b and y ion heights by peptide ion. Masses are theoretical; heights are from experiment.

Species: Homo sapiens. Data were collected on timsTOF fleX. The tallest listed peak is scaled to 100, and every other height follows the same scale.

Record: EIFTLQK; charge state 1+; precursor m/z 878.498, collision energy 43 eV
390.202 = 100 (b3)
489.303 = 86 (y4)
491.250 = 81 (b4)
604.334 = 27 (b5)
636.372 = 58 (y5)
732.393 = 70 (b6)

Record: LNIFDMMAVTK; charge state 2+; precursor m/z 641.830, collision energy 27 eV
341.218 = 85 (b3)
549.307 = 57 (y5)
680.347 = 74 (y6)
795.374 = 100 (y7)
942.442 = 72 (y8)
1035.500 = 30 (b9)
1055.526 = 15 (y9)
1169.569 = 17 (y10)

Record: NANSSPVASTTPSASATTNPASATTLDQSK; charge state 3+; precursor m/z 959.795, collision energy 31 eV
559.788 = 63 (y11^2)
741.353 = 73 (b8)
929.432 = 63 (b10)
974.977 = 100 (y20^2)
1025.500 = 49 (y21^2)
1030.480 = 49 (b11)
1127.533 = 33 (b12)
1232.612 = 19 (y12)

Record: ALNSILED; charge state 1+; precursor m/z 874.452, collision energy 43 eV
376.171 = 78 (y3)
386.203 = 56 (b4)
489.255 = 27 (y4)
499.287 = 100 (b5)
576.288 = 87 (y5)
612.372 = 74 (b6)
690.330 = 94 (y6)
741.414 = 38 (b7)
803.415 = 10 (y7)

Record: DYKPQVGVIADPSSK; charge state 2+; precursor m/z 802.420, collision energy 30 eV
407.193 = 58 (b3)
418.230 = 100 (y4)
717.378 = 84 (y7)
731.372 = 68 (b6)
1071.583 = 77 (b10)
1186.610 = 58 (b11)
1197.647 = 85 (y12)

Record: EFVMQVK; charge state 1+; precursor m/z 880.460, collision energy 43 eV
277.118 = 40 (b2)
374.240 = 49 (y3)
376.187 = 100 (b3)
505.280 = 43 (y4)
635.286 = 24 (b5)
734.354 = 31 (b6)

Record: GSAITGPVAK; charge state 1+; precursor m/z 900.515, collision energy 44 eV
414.271 = 100 (y4)
471.293 = 9 (y5)
572.340 = 42 (y6)
683.372 = 41 (b8)
685.424 = 49 (y7)
754.409 = 49 (b9)
756.461 = 19 (y8)

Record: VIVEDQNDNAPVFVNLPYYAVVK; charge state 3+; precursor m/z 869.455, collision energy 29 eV
345.250 = 74 (y3)
416.287 = 73 (y4)
420.237 = 58 (y7^2)
556.298 = 19 (b5)
583.334 = 100 (y10^2)
656.869 = 92 (y11^2)
742.413 = 24 (y6)
754.929 = 59 (y13^2)
839.466 = 74 (y7)
952.550 = 59 (y8)
962.004 = 65 (y17^2)
1027.469 = 13 (b9)
1066.593 = 68 (y9)
1098.506 = 52 (b10)
1165.662 = 34 (y10)
1294.627 = 33 (b12)
1312.730 = 34 (y11)

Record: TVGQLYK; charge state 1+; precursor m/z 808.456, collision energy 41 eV
258.145 = 19 (b3)
310.176 = 26 (y2)
386.203 = 31 (b4)
423.260 = 81 (y3)
499.287 = 100 (b5)
551.319 = 28 (y4)
608.340 = 41 (y5)
662.351 = 33 (b6)
707.409 = 19 (y6)

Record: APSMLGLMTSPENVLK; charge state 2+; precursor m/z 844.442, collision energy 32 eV
602.351 = 100 (y5)
786.436 = 19 (y7)
801.400 = 31 (b8)
1188.629 = 21 (y11)
1215.575 = 15 (b12)

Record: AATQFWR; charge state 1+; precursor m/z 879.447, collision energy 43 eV
361.198 = 42 (y2)
372.188 = 68 (b4)
508.267 = 100 (y3)
519.256 = 97 (b5)
636.325 = 95 (y4)

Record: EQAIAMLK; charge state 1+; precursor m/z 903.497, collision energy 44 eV
329.146 = 30 (b3)
391.237 = 71 (y3)
442.230 = 77 (b4)
462.274 = 45 (y4)
513.267 = 100 (b5)
575.359 = 61 (y5)
644.307 = 61 (b6)
646.396 = 61 (y6)
757.391 = 32 (b7)
774.454 = 11 (y7)